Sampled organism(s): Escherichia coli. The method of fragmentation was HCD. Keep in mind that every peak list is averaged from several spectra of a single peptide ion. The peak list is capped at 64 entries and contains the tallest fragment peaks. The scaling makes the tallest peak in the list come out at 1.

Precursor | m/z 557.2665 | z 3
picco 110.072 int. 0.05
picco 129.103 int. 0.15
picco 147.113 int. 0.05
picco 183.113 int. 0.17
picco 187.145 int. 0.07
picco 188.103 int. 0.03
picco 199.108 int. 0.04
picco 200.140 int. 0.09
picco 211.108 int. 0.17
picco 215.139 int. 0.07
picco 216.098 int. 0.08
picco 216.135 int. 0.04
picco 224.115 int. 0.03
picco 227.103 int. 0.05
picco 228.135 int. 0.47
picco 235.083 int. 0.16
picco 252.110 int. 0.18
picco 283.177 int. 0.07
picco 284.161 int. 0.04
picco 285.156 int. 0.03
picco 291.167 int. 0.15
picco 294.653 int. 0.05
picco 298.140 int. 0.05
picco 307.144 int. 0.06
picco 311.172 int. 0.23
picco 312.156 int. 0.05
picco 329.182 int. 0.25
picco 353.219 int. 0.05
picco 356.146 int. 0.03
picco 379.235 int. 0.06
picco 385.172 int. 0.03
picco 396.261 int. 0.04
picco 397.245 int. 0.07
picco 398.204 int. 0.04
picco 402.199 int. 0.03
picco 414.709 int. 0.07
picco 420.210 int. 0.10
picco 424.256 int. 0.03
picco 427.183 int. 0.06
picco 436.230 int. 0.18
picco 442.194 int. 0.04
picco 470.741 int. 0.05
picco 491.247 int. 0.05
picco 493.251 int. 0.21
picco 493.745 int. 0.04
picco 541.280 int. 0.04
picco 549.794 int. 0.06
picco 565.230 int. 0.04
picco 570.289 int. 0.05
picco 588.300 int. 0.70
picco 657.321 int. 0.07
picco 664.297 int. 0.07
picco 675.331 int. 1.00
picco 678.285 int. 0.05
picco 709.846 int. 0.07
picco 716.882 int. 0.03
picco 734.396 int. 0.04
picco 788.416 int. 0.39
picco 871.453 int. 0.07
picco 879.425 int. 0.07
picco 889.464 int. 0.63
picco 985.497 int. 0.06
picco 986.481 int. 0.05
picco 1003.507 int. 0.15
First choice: NHPEEAISKVEEC(+57.02)K
Confidence: 99%
Modifications: carbamidomethylation on C13 | Theoretical neutral mass: 1668.7777 Da | Bond coverage: 7 of 13
Peaks accounted for: imm H = 110.072 | y1-H2O = 129.103 | y1 = 147.113 | a2 = 224.115 | b2-NH3 = 235.083 | b2 = 252.110 | y2 = 307.144 | y4 = 565.230 | y5 = 664.297 | b6 = 678.285 | y12²⁺ = 709.846 | y7 = 879.425